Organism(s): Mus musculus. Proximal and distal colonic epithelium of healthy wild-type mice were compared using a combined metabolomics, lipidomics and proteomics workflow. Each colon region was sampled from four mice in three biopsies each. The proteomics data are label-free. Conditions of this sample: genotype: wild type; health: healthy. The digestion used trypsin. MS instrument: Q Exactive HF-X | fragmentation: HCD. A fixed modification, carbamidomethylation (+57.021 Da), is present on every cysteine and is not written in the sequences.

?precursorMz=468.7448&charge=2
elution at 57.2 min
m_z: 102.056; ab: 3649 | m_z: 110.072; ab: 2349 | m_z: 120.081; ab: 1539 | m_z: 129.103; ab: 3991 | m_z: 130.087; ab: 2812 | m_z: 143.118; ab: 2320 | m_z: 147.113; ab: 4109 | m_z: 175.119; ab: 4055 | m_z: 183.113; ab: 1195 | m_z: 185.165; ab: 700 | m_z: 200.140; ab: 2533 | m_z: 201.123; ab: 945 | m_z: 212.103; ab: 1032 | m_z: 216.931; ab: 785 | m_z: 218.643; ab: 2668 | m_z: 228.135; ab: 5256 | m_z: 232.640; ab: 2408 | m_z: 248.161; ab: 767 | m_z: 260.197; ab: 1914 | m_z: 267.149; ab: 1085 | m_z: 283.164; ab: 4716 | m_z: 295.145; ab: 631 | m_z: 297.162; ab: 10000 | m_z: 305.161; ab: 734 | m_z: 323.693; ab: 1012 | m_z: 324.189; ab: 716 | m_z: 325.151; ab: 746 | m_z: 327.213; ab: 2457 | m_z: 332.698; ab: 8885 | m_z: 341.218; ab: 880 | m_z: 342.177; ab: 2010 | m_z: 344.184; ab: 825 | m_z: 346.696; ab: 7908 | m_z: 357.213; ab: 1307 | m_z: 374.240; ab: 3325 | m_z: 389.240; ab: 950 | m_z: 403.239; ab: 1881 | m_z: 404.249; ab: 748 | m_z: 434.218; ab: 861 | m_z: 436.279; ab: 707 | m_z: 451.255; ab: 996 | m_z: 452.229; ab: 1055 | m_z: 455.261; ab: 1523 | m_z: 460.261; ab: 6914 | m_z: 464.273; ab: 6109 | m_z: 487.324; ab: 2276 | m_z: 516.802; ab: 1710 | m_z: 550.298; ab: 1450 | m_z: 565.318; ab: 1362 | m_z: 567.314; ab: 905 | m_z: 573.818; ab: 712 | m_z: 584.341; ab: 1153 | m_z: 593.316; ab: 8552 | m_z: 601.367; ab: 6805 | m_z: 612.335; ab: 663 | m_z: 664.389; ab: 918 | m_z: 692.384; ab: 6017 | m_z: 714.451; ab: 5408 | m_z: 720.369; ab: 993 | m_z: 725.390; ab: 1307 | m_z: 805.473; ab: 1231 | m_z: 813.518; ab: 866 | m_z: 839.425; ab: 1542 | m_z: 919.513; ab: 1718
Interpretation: PNSAYGVTK
Match confidence: 85%
PTMs: none
Chemical formula: C41H65N11O14
Theoretical neutral mass: 935.4712 Da
Explained intensity: 11%
Cleavages seen: 6 of 8
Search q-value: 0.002
Species: Mus musculus
Residues whose order the peaks leave open: S3-A4, G6-V7
Labelled peaks:
mz,ion
129.103,y1-H2O
130.087,y1-NH3
147.113,y1
212.103,b2
248.161,y2
404.249,y4
567.314,y5
725.390,y7
839.425,y8